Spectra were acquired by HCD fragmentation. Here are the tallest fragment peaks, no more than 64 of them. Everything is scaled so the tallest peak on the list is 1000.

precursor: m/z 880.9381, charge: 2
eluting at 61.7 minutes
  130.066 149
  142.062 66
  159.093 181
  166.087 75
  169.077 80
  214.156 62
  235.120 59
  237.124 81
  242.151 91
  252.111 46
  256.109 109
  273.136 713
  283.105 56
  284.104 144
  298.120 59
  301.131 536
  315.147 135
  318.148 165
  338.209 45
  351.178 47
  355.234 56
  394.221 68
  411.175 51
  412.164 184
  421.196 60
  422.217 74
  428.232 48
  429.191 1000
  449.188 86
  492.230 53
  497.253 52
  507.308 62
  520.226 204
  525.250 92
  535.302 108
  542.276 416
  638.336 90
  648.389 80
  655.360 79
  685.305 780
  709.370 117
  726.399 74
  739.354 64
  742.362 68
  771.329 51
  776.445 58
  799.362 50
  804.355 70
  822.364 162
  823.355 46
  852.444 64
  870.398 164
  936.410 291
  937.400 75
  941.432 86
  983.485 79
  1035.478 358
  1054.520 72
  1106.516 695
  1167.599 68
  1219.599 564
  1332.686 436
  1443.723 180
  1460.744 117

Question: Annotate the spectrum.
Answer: 159.093 imm. W, 166.087 y1, 214.156 int QL-CO, 235.120 int HP, 237.124 y2, 242.151 int QL, 252.111 int NH, 273.136 a2, 284.104 b2-NH3, 301.131 b2, 315.147 int WQ, 318.148 int PGY, 351.178 int VNH, 355.234 int QLL, 412.164 b3-NH3, 422.217 int AVNH, 428.232 int WQL, 429.191 b3, 449.188 int PGYM, 520.226 int PGYMA, 525.250 b4-NH3, 542.276 b4, 638.336 b5-NH3, 655.360 b5, 685.305 y6, 709.370 b6-NH3, 726.399 b6, 822.364 y7, 936.410 y8, 1035.478 y9, 1106.516 y10, 1219.599 y11, 1332.686 y12, 1443.723 y13-NH3, 1460.744 y13

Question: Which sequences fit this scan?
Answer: {"NWQLLAVNHPGYMAF": "secure, 99%"}

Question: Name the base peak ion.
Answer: m/z 429.191 = b3; the first 3 residues (NWQ), charge 1+.

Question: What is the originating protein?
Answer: E3 ubiquitin-protein ligase CBL-C (CBLC, Q9ULV8), residues 227 to 241.